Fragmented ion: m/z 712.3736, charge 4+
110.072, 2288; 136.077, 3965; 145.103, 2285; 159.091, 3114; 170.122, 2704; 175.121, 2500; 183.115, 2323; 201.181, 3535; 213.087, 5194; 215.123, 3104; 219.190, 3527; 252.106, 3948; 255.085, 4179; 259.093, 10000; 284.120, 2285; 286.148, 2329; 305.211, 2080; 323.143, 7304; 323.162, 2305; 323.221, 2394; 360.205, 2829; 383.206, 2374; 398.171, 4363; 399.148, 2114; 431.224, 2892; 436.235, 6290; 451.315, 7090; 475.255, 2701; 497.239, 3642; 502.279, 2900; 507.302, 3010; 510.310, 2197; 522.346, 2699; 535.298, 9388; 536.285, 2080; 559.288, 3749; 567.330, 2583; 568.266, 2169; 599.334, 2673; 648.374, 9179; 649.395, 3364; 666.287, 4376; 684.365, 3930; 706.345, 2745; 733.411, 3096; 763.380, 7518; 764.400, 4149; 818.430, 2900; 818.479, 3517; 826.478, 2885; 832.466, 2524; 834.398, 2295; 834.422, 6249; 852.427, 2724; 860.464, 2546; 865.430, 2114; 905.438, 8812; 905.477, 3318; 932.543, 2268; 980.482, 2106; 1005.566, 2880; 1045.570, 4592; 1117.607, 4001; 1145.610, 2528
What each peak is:
* 175.121 = y1+
* 360.205 = y3+
* 502.279 = y5+
* 559.288 = y6+
* 763.380 = y8+
* 834.422 = y9+
* 905.477 = y10+
* 1117.607 = y12+
* 252.106 = b2+
* 323.143 = b3+
* 436.235 = b4+
* 535.298 = b5+
* 648.374 = b6+
* 860.464 = b8+
* 865.430 = b17++
* 286.148 = y2-NH3+
* 764.400 = b15-NH3++
* 507.302 = a5+
* 832.466 = a8+
* 110.072 = immonium H
Sequence: NHAIVLPDANVDATLNALVAAGFGAAGQR [confident, 99%]
Modifications: none
Formula: C124H200N38O39
Monoisotopic mass: 2845.4835 Da
Precursor error: -6.4 ppm
Intensity explained: 37%
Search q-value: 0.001
Neutral mass: 2845.465 Da

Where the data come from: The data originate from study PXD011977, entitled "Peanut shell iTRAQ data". Species sampled: Arachis hypogaea. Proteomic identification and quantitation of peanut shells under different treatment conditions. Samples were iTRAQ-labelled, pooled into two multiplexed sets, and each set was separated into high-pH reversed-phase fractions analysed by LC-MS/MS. Conditions of this sample: run type: fraction series; material: shell; extract: high-pH reversed-phase peptide fraction; itraq channels: mixed treatment conditions. Proteins were subjected to digestion with trypsin. MS instrument: TripleTOF 5600.